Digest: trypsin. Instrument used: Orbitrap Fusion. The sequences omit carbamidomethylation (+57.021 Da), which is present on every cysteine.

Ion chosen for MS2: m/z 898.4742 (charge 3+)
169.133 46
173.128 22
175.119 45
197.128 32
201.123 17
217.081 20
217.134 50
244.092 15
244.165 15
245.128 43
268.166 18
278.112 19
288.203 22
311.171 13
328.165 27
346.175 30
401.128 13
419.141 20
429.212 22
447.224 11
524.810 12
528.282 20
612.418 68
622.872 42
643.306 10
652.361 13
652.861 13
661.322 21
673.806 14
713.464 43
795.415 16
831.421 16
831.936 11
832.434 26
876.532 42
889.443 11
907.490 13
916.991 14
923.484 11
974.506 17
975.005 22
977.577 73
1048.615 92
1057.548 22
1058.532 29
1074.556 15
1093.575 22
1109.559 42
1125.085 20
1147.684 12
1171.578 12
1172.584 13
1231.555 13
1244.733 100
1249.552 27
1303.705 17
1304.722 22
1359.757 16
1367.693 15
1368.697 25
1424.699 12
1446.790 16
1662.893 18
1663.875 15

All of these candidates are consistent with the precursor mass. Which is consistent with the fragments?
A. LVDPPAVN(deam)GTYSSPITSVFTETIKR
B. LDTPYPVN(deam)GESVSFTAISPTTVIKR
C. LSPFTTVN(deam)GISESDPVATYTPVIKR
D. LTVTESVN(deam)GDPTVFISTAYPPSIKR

Candidate C. Matching the b and y ions to the spectrum gives 1 for A, 1 for B, 18 for C and 1 for D.

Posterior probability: 98%
Annotated peaks: internal PV-CO = 169.133 | a2 = 173.128 | y1 = 175.119 | internal PV = 197.128 | b2 = 201.123 | internal SE = 217.081 | internal PF-CO = 217.134 | internal PF = 245.128 | internal PVA = 268.166 | internal PFT-H2O = 328.165 | internal PFT = 346.175 | internal SESD = 419.141 | internal PFTT = 447.224 | y9++ = 524.810 | b5-H2O = 528.282 | y5 = 612.418 | y11++ = 622.872 | internal PFTTVN(deam) = 661.322 | y6 = 713.464 | y15++ = 831.936 | y7 = 876.532 | y17++ = 916.991 | y18++ = 974.506 | y18++ isotope = 975.005 | y8 = 977.577 | y9 = 1048.615 | y20++ = 1074.556 | y21++ = 1125.085 | y10 = 1147.684 | y11 = 1244.733 | y12 = 1359.757 | y13 = 1446.790